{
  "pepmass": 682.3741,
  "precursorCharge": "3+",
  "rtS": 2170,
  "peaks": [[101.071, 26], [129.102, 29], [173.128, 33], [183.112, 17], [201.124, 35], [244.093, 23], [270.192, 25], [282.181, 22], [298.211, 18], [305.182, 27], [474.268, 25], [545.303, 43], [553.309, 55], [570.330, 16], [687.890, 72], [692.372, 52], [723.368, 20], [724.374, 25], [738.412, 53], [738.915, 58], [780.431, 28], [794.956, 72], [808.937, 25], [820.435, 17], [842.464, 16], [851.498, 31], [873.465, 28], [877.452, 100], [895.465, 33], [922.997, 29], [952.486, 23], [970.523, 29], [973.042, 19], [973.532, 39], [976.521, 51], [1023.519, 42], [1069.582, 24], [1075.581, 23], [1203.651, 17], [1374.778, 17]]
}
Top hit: VTVEGIDKQVVGQFAAEVR
ID confidence: 0.99
Backbone bonds with an ion: 13 of 18; Taxon: Akkermansia muciniphila; Measured neutral mass: 2044.100 Da; Stretches of unproven order: I6-K8, A16-R19
Ions assigned: {"imm. Q": 101.071, "a2": 173.128, "b2-H2O": 183.112, "b2": 201.124, "b3-H2O": 282.181, "y4": 474.268, "y5": 545.303, "y6": 692.372, "y14++": 780.431, "y15++": 808.937, "y7": 820.435, "b8": 842.464, "y16++": 873.465, "y8": 877.452, "y17++": 922.997, "b9": 970.523, "y18++": 973.532, "y9": 976.521, "b10": 1069.582, "y10": 1075.581, "y11": 1203.651}
Apparently also in the isolation window: RIPADQVDQLLTPIFDREAIKSAK/4 at m/z 681.88, with b2 270.192, y3 305.182, b5 553.309, b8 895.465, b9 1023.519, y12 1374.778

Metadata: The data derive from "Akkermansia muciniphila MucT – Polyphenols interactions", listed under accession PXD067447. The specimen is from Akkermansia muciniphila ATCC BAA-835. Sample details: strain: MucT (ATCC BAA-835); material: cells; medium: basal medium; treatment: vehicle control; time: 21 h. Digestion was done with trypsin. Fragmentation: HCD; instrument: Orbitrap Exploris 480.